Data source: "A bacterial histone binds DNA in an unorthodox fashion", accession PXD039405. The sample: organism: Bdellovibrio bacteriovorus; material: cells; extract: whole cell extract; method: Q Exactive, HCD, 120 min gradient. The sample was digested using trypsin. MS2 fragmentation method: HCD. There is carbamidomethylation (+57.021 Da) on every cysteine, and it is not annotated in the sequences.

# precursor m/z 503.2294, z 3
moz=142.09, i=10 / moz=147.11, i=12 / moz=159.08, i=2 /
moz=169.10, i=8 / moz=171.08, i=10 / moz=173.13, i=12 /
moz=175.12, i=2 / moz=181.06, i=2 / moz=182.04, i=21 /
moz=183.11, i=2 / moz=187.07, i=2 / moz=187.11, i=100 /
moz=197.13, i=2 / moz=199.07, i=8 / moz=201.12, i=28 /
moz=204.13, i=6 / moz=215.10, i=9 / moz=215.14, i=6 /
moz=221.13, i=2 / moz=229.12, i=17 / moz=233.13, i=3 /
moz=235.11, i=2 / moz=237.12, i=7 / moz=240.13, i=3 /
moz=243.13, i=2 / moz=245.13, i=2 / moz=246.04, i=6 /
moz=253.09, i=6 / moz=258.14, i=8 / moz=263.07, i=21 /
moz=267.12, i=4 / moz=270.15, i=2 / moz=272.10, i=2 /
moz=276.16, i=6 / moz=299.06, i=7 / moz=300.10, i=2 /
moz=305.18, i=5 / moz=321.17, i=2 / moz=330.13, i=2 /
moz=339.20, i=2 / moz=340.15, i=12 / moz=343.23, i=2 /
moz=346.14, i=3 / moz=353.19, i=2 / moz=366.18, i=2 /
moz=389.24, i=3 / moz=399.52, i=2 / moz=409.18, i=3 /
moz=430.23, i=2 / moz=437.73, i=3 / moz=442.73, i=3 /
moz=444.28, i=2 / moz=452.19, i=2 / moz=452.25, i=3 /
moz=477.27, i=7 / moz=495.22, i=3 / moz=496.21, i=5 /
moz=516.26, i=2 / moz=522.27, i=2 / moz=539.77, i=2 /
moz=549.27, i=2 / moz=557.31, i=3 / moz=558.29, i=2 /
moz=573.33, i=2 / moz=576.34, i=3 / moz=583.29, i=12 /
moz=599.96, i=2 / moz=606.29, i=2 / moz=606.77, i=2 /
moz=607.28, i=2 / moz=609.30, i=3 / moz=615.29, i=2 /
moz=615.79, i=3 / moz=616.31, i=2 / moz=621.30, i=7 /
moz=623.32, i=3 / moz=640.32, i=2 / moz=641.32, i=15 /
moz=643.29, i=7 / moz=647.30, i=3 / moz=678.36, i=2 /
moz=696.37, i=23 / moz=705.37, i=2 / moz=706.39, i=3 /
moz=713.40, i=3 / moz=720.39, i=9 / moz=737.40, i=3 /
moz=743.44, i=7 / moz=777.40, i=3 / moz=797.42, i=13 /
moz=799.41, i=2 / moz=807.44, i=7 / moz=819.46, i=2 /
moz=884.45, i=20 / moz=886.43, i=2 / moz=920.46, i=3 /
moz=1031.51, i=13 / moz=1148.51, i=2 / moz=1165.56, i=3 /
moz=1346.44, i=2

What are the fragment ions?
147.11  y1
276.16  y2
389.24  y3
641.32  y5
321.17  y5++
797.42  y7
884.45  y8
442.73  y8++
1031.51  y9
516.26  y9++
647.30  y11++
215.10  b2
330.13  b3
258.14  y2-H2O
623.32  y5-H2O
615.29  y11-CH4SO++
187.11  a2
366.18  HDI internal
409.18  GVHD internal
495.22  HDIE internal

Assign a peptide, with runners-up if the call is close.
DVDM[Oxidation]FSGVHDIEK
Certainty: 0.99
Likely also present: VEISSASHPFFTGK (3+), giving y2 204.13, b2 229.12, y3 305.18, y4 452.25, y6 696.37, y8 920.46, y11 1165.56